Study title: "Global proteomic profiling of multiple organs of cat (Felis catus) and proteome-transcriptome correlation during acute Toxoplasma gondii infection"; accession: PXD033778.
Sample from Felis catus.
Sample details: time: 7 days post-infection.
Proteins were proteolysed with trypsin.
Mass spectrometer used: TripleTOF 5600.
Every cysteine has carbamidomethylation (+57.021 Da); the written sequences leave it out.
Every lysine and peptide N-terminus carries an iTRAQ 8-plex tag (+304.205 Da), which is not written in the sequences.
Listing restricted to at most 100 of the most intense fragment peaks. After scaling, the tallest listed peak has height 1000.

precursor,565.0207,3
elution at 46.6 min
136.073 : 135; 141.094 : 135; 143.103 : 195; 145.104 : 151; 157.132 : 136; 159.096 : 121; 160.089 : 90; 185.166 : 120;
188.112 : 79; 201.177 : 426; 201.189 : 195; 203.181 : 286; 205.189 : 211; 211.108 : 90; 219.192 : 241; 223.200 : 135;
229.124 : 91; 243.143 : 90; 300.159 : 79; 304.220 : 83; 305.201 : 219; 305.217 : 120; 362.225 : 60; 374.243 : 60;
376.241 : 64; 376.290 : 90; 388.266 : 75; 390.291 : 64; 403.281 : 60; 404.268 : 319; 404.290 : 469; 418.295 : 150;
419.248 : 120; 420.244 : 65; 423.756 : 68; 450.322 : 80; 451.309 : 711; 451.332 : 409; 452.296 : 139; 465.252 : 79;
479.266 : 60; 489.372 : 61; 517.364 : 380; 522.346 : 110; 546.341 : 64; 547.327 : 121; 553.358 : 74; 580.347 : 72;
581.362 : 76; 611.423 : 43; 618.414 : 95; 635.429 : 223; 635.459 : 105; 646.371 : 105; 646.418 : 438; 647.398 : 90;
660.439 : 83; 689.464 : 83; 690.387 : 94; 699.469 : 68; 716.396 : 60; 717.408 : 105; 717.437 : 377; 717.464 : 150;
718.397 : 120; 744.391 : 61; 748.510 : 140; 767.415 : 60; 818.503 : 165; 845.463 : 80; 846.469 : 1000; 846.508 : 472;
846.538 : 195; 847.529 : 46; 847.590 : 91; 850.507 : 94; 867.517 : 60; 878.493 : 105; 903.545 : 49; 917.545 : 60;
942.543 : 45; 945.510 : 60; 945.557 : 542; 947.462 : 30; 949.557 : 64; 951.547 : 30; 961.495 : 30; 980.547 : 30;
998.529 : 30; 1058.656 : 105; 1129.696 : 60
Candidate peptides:
1) VLEAEVLALK, probability 98%
Modified residues: only the fixed ones
Precursor mass error: -14.4 ppm
Share of listed intensity explained: 20%
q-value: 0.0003
Organism: Felis catus
Neutral mass: 1692.040 Da
Order not shown by the fragments: V1-L2, L9-K10
Labelled peaks:
635.429 y3
748.510 y4
847.590 y5
517.364 b2
646.418 b3
717.437 b4
945.557 b6
1058.656 b7
1129.696 b8
580.347 y8-NH3++
376.290 a1
489.372 a2
618.414 a3